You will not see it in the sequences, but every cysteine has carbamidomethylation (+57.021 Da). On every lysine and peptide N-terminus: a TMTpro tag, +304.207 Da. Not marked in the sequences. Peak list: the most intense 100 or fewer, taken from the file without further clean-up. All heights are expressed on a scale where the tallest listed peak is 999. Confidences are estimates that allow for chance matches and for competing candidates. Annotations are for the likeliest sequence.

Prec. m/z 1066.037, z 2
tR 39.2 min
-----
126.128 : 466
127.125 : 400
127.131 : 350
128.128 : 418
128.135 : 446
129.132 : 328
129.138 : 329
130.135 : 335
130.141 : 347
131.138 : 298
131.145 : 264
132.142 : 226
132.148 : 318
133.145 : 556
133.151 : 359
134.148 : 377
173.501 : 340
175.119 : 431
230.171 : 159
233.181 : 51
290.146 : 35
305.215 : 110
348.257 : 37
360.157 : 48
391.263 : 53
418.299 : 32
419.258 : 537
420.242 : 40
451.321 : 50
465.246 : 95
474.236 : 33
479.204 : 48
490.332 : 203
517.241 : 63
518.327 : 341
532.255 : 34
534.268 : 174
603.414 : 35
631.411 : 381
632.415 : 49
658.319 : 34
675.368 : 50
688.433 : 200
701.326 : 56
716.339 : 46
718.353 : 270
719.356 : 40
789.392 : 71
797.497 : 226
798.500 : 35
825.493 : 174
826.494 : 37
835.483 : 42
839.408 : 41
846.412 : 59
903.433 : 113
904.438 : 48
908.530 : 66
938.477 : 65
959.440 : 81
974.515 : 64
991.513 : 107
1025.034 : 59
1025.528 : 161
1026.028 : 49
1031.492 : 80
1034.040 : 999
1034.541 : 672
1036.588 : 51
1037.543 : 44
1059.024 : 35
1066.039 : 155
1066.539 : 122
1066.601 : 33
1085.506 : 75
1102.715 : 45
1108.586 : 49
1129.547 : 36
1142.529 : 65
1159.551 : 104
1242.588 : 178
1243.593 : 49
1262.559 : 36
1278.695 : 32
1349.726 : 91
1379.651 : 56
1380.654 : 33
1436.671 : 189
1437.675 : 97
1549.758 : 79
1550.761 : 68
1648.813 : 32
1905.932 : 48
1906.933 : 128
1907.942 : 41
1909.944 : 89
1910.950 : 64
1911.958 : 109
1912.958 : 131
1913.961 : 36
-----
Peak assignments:
y1 +R	175.12
y2 +D	290.15
y4 +PF	534.27
y6 +PS	718.35
y7 +A	789.39
y8 +G	846.41
y9 +G	903.43
y10 +Q	1031.49
y11 +Q	1159.55
b1 +N	419.26
b2 +V	518.33
b3 +L	631.41
b4 +G	688.43
b5 +H	825.49
y4-NH3	517.24
y6-NH3	701.33
y11-NH3	1142.53
y12-CH4SO	1242.59
y13-CH4SO	1379.65
y14-CH4SO	1436.67
y15-CH4SO	1549.76
y16-CH4SO	1648.81
b6-CH4SO	908.53
b7-CH4SO	1036.59
b10-CH4SO	1278.70
b11-CH4SO	1349.73
a1	391.26
a2	490.33
a3	603.41
a5	797.50
parent-CH4SO++	1034.04
parent++	1066.04
internal-PFD	360.16
cleaved tag	305.22
reporter	126.13
reporter	127.13
reporter	127.13
reporter	128.13
reporter	128.14
reporter	129.13
reporter	129.14
reporter	130.14
reporter	130.14
reporter	131.14
reporter	131.15
reporter	132.14
reporter	132.15
reporter	133.15
reporter	133.15
reporter	134.15
b3 13C	632.42
y6 13C	719.36
a5 13C	798.50
b5 13C	826.49
y9 13C	904.44
parent-CH4SO++ 13C	1034.54
parent++ 13C	1066.54
y12-CH4SO 13C	1243.59
y13-CH4SO 13C	1380.65
y14-CH4SO 13C	1437.68
y15-CH4SO 13C	1550.76
Top hit: NVLGHM(ox)QQGGAPSPFDR 0.99
Elemental formula: C85[13C]7H144N26[15N]2O28S; Backbone bonds with an ion: 14 of 16; Species: Rattus norvegicus; Observed mass: 2130.059 Da

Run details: Taxonomy: Rattus norvegicus. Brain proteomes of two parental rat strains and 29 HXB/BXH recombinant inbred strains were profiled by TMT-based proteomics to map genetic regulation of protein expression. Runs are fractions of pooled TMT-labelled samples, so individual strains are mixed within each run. Recorded for this sample: material: whole brain. The digestion used trypsin. Mass spectrometer: Orbitrap Fusion. Fragmentation method: HCD.